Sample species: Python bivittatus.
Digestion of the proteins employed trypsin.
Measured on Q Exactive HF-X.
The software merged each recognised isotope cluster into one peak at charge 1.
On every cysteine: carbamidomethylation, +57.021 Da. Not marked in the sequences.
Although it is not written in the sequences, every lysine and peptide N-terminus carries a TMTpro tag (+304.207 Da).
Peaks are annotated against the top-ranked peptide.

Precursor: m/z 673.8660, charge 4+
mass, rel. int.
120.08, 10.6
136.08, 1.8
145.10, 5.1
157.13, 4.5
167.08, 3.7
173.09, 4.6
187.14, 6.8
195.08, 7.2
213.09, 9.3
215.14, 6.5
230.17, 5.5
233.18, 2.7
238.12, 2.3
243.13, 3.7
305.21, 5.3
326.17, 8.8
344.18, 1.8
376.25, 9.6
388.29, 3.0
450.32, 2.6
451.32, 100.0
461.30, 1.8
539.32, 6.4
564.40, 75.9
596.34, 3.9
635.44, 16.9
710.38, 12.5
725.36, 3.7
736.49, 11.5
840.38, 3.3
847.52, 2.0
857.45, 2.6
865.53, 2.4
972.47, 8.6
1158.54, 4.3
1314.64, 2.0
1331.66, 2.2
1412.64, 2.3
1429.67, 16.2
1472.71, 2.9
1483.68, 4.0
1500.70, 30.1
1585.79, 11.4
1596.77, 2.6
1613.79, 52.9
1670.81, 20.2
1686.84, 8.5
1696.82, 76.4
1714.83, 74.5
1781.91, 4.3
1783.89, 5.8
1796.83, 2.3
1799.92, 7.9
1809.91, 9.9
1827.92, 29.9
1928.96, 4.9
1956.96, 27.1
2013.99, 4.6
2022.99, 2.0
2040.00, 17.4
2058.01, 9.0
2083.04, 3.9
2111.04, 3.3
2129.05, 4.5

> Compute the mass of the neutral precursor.
That works out to 2691.435 Da: (m/z − 1.00728) × 4.

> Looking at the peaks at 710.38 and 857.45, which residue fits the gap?
The residue matching the gap of 147.07 is phenylalanine (F), residue mass 147.07.

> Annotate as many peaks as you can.
y1 +K (451.32); y2 +I (564.40); y3 +A (635.44); y4 +T (736.49); y5 +E (865.53); b1 +A (376.25); b2 +Y (539.32); b3 +G (596.34); b4 +N (710.38); b5 +F (857.45); b6 +D (972.47); b8 +AD (1158.54); b9 +R (1314.64); b10 +D (1429.67); b11 +A (1500.70); b12 +L (1613.79); b13 +T (1714.83); b14 +L (1827.92); b15 +E (1956.96); b16 +T (2058.01); b17 +A (2129.05); y5-H2O (847.52); b10-NH3 (1412.64); b11-NH3 (1483.68); b12-NH3 (1596.77); b13-H2O (1696.82); b14-H2O (1809.91); b16-H2O (2040.00); b17-H2O (2111.04); a11 (1472.71); a12 (1585.79); a13 (1686.84); a14 (1799.92); a15 (1928.96); int TA-CO (145.10); int TA (173.09); int LT-CO (187.14); int LT (215.14); int LE (243.13); int TLE-H2O (326.17); int TLE (344.18); immonium F (120.08); immonium Y (136.08); whole tag (305.21)

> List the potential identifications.
AYGNFDADRDALTLETAIK
Chance of being right: 99%

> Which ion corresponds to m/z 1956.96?
At m/z 1956.96: b15, corresponding to the first 15 residues (AYGNFDADRDALTLE), charge 1+.

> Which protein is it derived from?
Annexin (ANXA2, A0A9F2WG30), residues 30 to 48.